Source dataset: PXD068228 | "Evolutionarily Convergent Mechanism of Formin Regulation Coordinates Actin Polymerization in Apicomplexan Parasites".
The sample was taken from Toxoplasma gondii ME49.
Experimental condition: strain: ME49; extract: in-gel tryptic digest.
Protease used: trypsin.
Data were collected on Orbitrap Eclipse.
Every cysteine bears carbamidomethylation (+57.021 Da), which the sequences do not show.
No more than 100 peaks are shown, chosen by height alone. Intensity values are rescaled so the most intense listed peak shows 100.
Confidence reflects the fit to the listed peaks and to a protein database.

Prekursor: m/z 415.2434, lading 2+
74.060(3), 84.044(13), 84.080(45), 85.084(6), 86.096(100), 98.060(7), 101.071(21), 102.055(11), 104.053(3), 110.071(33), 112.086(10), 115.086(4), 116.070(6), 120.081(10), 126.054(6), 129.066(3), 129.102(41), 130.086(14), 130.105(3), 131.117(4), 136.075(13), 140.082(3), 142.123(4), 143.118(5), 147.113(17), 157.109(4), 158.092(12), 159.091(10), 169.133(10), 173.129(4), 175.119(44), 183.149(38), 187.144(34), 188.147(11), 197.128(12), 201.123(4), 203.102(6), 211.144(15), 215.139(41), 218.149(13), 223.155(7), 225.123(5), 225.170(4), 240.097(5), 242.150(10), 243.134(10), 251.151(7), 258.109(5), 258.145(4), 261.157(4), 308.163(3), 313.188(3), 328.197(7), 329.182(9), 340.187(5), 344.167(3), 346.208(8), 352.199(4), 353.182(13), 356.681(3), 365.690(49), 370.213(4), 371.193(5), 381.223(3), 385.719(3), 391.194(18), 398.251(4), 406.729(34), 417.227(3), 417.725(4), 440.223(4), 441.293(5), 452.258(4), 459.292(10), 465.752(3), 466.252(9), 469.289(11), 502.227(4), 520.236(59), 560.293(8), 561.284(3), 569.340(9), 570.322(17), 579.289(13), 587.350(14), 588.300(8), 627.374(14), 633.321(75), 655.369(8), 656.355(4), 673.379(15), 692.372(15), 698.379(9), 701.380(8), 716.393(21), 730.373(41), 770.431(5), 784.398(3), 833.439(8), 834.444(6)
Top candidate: LEQLQAK
Match probability: 99%
PTMs: none
Calculated mass: 828.4705 Da
Mass error: +2.1 ppm
Intensity explained: 38%
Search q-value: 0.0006
Protein match: Uncharacterized protein (TGME49_289540, S8EZZ7)
Protein positions: 496-502
Species: Toxoplasma gondii
Identified fragments:
84.044 → imm E-18
84.080 → imm K-17
85.084 → imm K-17 iso1
86.096 → imm L/I
101.071 → imm Q
102.055 → imm E
129.102 → y1-18
130.086 → y1-17
130.105 → y1-18 iso1
147.113 → y1
201.123 → y2-17
215.139 → a2
218.149 → y2
225.123 → b2-18
243.134 → b2
313.188 → LQA internal
328.197 → y3-18
329.182 → y3-17
346.208 → y3
353.182 → b3-18
371.193 → b3
406.729 → parent-17^2+
459.292 → y4
570.322 → y5-17
587.350 → y5
698.379 → y6-18
716.393 → y6